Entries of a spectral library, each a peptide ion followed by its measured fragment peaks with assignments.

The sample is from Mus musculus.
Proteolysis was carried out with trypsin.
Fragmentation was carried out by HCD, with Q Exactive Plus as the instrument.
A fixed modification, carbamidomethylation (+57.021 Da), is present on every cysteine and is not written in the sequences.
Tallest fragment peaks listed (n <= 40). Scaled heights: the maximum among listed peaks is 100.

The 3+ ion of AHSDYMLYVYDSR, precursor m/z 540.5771
119.0491 8
120.0807 30
129.1020 19
130.0863 8
136.0754 99 Imm-Y
143.0810 6
143.1176 8
147.1124 11
158.0914 7 y(1)-NH3
166.0518 10
173.1282 11
175.1185 23 y(1)
197.1279 7
199.1801 8
201.1222 7
209.1031 13 b(2)
235.1430 17 int. YV-CO
245.1247 8 y(2)-NH3
262.1504 100 y(2)
263.1390 21 int. YV
279.1362 11
296.1960 8
377.1771 14 y(3)
411.1609 10 b(4)
491.2774 7
523.2155 7 y(4)-NH3
546.2284 11 a(5)
562.3137 7
574.2238 24 b(5)
629.2663 8
639.3076 43 y(5)
679.3890 10
693.3599 8
705.2637 40 b(6)
764.3921 7
794.4028 16
802.3688 35 y(6)
818.3453 26 b(7)
915.4605 6 y(7)
981.4100 6 b(8)
Probability correct: 99%

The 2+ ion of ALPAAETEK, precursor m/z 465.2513
70.0658 80 Imm-P
72.0814 14
74.0608 7 Imm-T
84.0449 8 Imm-E-H2O
84.0813 22 Imm-K-NH3
86.0970 64 Imm-L/I
100.0761 8
102.0553 8 Imm-E
104.0532 25
110.0716 22
120.0810 15
129.1024 31 y(1)-H2O
130.0863 12 y(1)-NH3
136.0757 39
141.1022 21 int. PA-CO
145.0971 14
147.1127 23 y(1)
156.0767 42
157.1335 61 a(2)
169.0972 20 int. PA
173.0922 9
175.1189 16
185.1284 16 b(2)
211.1441 20 int. LP
233.0955 7
240.1341 9 int. PAA
252.1094 6
255.1451 22
310.2125 6
351.1746 6
369.1777 8 int. PAAE
373.1899 100 y(7)^2
377.2028 11 y(3)
425.2140 6
496.2508 21
577.2824 28 y(5)
625.2932 24
648.3193 38 y(6)
745.3725 34 y(7)
756.3333 16
Probability correct: 99%

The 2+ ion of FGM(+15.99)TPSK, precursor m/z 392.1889
56.0504 6
60.0452 1 Imm-S
70.0660 15 Imm-P
72.0816 7
74.0609 3 Imm-T
84.0452 4
84.0815 12 Imm-K-NH3
86.0972 9
101.0716 2
102.0556 2
103.0545 1
110.0718 3
115.0872 4
120.0813 100 Imm-F
129.1026 11 y(1)-H2O
130.0867 5 y(1)-NH3
136.0760 4
143.0818 2
147.1131 7 y(1)
175.1194 7
177.1026 6 a(2)
185.0925 1 int. PS
205.0975 6 b(2)
216.1347 2 y(2)-H2O
234.1453 5 y(2)
312.1669 4
313.1879 2 y(3)-H2O
320.6811 2
331.1982 20 y(3)
352.1324 1 b(3)
352.6457 1
360.1924 2 prec-CH4SO^2
387.1993 2
414.2375 3 y(4)-H2O
432.2460 5 y(4)
515.2822 2 y(5)-CH4SO
572.3039 12 y(6)-CH4SO
579.2812 4 y(5)
618.2927 2 y(6)-H2O
636.3027 15 y(6)
Probability correct: 99%

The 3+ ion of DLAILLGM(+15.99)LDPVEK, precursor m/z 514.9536
110.0714 10
120.0808 20
129.1020 10 y(1)-H2O
130.0651 6
130.0860 6 y(1)-NH3
136.0755 17
141.1020 5
147.1127 10 y(1)
157.1331 17 int. LA-CO
169.1332 6 int. PV-CO
175.1193 11
185.1283 20 int. LA
185.1644 11
197.1281 7 int. PV
199.1800 20 int. IL-CO
201.1230 100 a(2)
205.0634 6 int. GM(+15.99)
213.1595 6
227.1749 12 int. IL
229.1178 33 b(2)
258.1444 9 y(2)-H2O
272.1712 6
276.1543 11 y(2)
298.2113 15 int. LAI
300.1546 21 b(3)
326.1713 6 int. LDP
326.2423 6
359.2400 9
413.2409 9 b(4)
472.2762 53 y(4)
474.2679 9
587.3008 8 y(5)
603.3088 13
700.3912 11 y(6)
750.3824 9
840.4433 14 y(8)-CH4SO
847.4274 15 y(7)
904.4446 18 y(8)
953.5264 7 y(9)-CH4SO
1017.5282 6 y(9)
Probability correct: 99%

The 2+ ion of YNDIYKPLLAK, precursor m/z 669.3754
101.0711 24
102.0552 13
110.0713 15
120.0807 33
129.1021 50 y(1)-H2O
130.0860 20 y(1)-NH3
136.0754 100 Imm-Y
147.1125 33 y(1)
157.1332 16 int. LA-CO
175.1189 17
185.1279 7 int. LA
200.1385 11 y(2)-H2O
201.1232 9 y(2)-NH3
207.1124 10
211.1437 8 int. PL
218.1494 18 y(2)
233.0916 17
233.1647 7
235.1067 12
244.1652 12
261.0870 11 b(2)-NH3
278.1129 18 b(2)
292.1648 8 int. YK
324.2263 11 int. PLL
331.2339 7 y(3)
343.1600 8 int. NDI
393.1395 50 b(3)
395.2635 9 int. PLLA
523.3583 9
541.3695 47 y(5)
567.7641 13
587.8442 10 y(10)^2
747.3654 7
748.3655 12
832.5289 30 y(7)
863.4127 7
894.4307 8 b(7)
895.4318 18
1024.4744 15
1060.6454 12 y(9)
Probability correct: 99%